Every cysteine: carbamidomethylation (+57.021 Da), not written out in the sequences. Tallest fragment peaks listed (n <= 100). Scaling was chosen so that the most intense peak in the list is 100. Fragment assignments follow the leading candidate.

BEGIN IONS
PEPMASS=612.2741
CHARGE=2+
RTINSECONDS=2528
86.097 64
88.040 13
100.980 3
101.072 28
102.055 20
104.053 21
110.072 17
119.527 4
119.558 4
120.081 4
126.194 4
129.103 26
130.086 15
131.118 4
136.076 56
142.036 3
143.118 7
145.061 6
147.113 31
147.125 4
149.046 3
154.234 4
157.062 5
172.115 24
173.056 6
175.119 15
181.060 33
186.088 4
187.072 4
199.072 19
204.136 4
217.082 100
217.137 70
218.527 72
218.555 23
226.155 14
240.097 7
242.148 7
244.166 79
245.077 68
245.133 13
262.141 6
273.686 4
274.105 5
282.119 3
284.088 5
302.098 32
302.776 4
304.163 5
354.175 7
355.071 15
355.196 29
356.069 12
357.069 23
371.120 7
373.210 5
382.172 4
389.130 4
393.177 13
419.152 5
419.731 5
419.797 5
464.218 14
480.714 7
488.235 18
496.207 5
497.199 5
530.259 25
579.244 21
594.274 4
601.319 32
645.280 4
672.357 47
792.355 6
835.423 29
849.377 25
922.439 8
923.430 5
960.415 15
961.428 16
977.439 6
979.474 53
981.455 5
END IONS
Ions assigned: 86.097: imm(L/I), 88.040: a1, 102.055: imm(E), 129.103: y1-18, 130.086: y1-17, 136.076: imm(Y), 145.061: internal GS, 147.113: y1, 187.072: internal EG, 217.082: a2, 226.155: y2-18, 244.166: y2, 245.077: b2, 274.105: a3, 284.088: b3-18, 302.098: b3, 355.196: y3-18, 371.120: b4-18, 373.210: y3, 389.130: b4, 488.235: y4, 601.319: y5, 672.357: y6, 835.423: y7, 979.474: y9
Plausible peptides:
1. DEGSYALDEPK (0.99)
Formula: C52H78N12O22
Theoretical neutral mass: 1222.5354 Da
Precursor error: -1.4 ppm
Protein: Syndecan (Sdc, P49415)
Organism: Drosophila melanogaster

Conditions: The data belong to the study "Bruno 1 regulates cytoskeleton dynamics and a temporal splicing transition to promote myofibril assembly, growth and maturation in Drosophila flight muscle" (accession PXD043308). The sample originates from Drosophila melanogaster. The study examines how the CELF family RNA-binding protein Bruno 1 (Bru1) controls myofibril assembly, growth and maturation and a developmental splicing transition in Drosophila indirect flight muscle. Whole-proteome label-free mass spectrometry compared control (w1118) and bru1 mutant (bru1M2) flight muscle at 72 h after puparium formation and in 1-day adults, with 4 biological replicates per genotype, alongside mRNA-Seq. Digestion was done with trypsin. Data were collected with HCD fragmentation on Q Exactive HF.